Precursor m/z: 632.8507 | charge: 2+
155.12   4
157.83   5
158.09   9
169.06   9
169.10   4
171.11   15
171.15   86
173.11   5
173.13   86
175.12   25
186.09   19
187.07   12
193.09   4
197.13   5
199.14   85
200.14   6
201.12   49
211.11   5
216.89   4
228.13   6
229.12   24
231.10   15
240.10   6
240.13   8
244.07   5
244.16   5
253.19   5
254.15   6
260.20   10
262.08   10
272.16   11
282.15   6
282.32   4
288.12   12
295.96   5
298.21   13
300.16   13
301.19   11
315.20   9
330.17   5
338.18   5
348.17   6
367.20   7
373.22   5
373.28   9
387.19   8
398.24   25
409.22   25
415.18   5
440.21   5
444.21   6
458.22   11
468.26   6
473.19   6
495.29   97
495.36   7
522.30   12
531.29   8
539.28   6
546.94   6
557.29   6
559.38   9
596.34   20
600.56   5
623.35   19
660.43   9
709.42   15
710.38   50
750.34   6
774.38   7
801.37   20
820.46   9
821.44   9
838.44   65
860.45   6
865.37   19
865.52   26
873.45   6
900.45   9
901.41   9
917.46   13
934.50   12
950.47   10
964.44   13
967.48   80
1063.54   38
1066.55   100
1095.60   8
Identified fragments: 175.12 = y(1)+ +R, 338.18 = y(2)+ +Y, 409.22 = y(3)+ +A, 522.30 = y(4)+ +I, 623.35 = y(5)+ +T, 710.38 = y(6)+ +S, 838.44 = y(7)+ +Q, 967.48 = y(8)+ +E, 1066.55 = y(9)+ +V, 199.14 = b(2)+ +VV, 298.21 = b(3)+ +V, 158.09 = y(1)-NH3+, 950.47 = y(8)-NH3+, 171.15 = a(2)+, 444.21 = int. VEQS
Shortlist:
1) VVVEQSTIAYR | high
Mods: none
Monoisotopic mass: 1263.6823 Da
Intensity explained: 40%
Backbone bonds with an ion: 9 of 10
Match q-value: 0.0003
Protein: Large ribosomal subunit protein uL3 (rplC, O66431)
Location: 203-213
Neutral mass: 1263.687 Da
Cleavage: one end was not made by the enzyme

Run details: The sample comes from Aquifex aeolicus. Sample conditions: strain: VF5; material: cells; medium: SME mineral medium with thiosulfate under H2/CO2; time: late exponential phase; extract: total protein extract (5% SDS), S-Trap digestion. Protease for the digest: trypsin. Data were collected with HCD fragmentation on Q Exactive.